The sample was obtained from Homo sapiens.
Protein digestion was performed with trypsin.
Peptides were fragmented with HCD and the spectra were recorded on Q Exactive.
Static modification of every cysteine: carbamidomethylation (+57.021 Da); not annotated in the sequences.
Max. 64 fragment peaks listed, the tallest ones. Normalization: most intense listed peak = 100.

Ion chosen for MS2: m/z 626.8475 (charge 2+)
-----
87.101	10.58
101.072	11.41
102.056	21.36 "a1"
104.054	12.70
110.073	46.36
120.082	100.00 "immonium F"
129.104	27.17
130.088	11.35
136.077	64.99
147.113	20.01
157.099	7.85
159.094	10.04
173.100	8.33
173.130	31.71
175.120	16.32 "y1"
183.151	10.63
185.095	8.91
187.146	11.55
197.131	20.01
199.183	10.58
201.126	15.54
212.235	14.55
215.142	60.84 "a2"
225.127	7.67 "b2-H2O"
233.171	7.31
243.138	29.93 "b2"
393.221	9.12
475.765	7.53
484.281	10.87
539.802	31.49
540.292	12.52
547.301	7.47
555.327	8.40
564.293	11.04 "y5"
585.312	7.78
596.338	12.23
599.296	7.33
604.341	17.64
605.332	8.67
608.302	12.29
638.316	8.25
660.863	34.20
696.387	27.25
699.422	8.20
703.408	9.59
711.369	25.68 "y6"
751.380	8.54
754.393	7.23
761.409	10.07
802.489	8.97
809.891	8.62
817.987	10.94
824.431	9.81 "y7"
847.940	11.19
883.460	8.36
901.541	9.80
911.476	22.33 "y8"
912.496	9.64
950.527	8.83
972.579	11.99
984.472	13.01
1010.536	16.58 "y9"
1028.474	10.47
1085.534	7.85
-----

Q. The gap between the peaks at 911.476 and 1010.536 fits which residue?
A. A gap of 99.060 fits valine (V), residue mass 99.068.

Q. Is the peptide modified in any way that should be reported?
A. No.

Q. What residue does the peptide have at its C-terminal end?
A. Arginine [R].

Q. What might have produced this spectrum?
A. EIVSLFNAFGR - 99%

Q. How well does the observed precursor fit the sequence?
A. Calculated m/z 626.8379 implies an error of +15.4 ppm.

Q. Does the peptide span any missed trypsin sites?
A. It has none.

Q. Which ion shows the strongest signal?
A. The ion at m/z 120.082 is immonium F, corresponding to the immonium ion of phenylalanine.